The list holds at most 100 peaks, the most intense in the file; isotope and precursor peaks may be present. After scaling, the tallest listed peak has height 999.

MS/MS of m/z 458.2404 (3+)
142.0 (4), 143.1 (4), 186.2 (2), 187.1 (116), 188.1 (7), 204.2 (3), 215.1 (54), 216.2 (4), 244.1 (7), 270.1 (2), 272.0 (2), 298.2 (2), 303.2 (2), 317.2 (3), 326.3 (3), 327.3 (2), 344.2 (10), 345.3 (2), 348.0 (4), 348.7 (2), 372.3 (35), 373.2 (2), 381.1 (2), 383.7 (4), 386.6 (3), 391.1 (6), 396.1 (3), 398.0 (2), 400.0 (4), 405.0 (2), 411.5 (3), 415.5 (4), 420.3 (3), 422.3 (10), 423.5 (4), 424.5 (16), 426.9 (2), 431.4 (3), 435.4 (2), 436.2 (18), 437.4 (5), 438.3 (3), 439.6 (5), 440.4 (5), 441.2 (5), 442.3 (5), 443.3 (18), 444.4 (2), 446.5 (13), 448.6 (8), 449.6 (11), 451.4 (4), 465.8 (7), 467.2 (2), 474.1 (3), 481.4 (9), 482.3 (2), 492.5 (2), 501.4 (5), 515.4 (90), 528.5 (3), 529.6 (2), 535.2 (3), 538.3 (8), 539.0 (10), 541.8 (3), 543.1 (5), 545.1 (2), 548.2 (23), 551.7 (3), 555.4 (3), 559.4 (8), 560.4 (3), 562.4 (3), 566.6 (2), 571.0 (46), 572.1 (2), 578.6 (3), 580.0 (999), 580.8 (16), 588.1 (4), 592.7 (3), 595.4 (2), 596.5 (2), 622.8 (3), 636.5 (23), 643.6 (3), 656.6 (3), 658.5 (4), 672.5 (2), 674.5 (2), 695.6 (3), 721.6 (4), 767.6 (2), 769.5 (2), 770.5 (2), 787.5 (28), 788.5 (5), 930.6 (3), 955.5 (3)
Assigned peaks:
* 187.1 = a2
* 215.1 = b2
* 515.4 = y9^2
* 571.0 = y10-H2O^2
* 580.0 = y10^2
* 636.5 = y11^2
* 787.5 = b7
* 788.5 = b7+i
Sequence: TIEVSAE[Carbamidomethyl]RDPAK - 0.25; else TIEVSAERD[Carbamidomethyl]PAK - 0.10

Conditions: Source organism: Bacillus subtilis subsp. subtilis str. 168. Sample conditions: strain: 168 trp+; material: cells (intracellular proteins); extract: Lys-C digest; method: LTQ Orbitrap Elite, CID. Fragmentation by CID. Fragment tolerance: 0.5 m/z.